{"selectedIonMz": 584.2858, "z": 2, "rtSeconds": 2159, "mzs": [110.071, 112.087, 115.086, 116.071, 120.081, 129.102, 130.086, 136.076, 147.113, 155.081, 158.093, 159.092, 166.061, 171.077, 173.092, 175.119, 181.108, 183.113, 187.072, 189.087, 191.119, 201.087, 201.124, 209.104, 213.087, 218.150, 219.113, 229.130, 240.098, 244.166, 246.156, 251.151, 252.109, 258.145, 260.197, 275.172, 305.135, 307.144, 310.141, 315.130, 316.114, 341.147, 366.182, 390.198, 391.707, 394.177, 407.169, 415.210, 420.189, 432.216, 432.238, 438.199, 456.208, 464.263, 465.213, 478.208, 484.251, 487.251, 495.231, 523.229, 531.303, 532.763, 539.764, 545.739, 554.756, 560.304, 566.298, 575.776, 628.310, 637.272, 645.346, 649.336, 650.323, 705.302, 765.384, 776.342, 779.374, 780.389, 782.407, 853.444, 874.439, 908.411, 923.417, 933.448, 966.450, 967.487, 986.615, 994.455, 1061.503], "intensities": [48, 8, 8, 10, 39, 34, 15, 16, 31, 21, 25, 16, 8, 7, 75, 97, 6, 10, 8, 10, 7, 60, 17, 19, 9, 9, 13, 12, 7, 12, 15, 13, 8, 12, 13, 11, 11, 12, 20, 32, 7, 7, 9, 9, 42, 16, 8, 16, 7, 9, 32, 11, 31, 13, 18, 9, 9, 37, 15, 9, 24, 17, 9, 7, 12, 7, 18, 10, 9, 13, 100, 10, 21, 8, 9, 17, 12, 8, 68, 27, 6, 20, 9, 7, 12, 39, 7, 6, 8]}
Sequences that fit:
- AENAHNVWAR, very strong, 99%
Bonds covered: 8 of 9; Species: Homo sapiens; Residues the ladder does not order: A1-E2
Identified fragments:
645.35 → y5
175.12 → y1
173.09 → a2
782.41 → y6
201.09 → b2
110.07 → immonium H
391.71 → y6^2
967.49 → y8
315.13 → b3
432.24 → y3
853.44 → y7
158.09 → y1-NH3
531.30 → y4
209.10 → AH internal
415.21 → y3-NH3
159.09 → immonium W
495.23 → a5
246.16 → y2
637.27 → b6
229.13 → y2-NH3
575.78 → prec-NH3^2
484.25 → y8^2
765.38 → y6-NH3
523.23 → b5
539.76 → y9-H2O^2
112.09 → immonium R-NH3
252.11 → HN internal
181.11 → AH-CO internal

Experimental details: The biological source of the sample is Homo sapiens. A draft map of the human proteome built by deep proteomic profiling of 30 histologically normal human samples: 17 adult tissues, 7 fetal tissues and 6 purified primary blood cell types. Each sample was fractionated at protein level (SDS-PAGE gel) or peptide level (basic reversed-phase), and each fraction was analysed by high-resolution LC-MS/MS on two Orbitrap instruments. The sample: clinical group: histologically normal; time: adult; material: frontal cortex; extract: basic reversed-phase peptide fractionation; method: basic reversed-phase fractionation, LTQ Orbitrap Elite; fraction: 10. Fragmentation mode: HCD.